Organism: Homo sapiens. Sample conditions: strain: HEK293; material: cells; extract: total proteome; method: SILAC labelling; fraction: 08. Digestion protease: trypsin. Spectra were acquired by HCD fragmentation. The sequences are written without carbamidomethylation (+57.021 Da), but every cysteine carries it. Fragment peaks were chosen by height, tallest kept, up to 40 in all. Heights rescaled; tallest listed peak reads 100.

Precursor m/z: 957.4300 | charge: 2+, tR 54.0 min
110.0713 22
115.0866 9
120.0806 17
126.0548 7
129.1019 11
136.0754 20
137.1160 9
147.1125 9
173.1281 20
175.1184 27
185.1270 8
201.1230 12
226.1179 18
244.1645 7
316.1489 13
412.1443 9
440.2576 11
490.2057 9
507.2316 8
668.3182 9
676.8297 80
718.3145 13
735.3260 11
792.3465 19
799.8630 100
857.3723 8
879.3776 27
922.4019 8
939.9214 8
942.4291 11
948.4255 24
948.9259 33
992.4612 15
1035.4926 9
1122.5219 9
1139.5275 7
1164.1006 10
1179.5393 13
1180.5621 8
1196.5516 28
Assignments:
- y1, 175.1184
- y5, 507.2316
- y7, 735.3260
- y8, 792.3465
- y9, 879.3776
- y10, 992.4612
- y11, 1139.5275
- y12, 1196.5516
- y13++, 676.8297
- y15++, 799.8630
- y16++, 857.3723
- b2, 201.1230
- b3, 316.1489
- b6, 718.3145
- b8, 922.4019
- b9, 1035.4926
- b10, 1122.5219
- b11, 1179.5393
- y5-NH3, 490.2057
- y13-NH3++, 668.3182
- a2, 173.1281
- precursor-H2O++, 948.4255
- precursor-NH3++, 948.9259
- immonium F, 120.0806
Peptide call: SIDMDRGFLSGPMGSGMR [99%]
Mods: none
Chemical formula: C78H128N24O26S3
Share of listed intensity explained: 75%
Precursor neutral mass: 1912.845 Da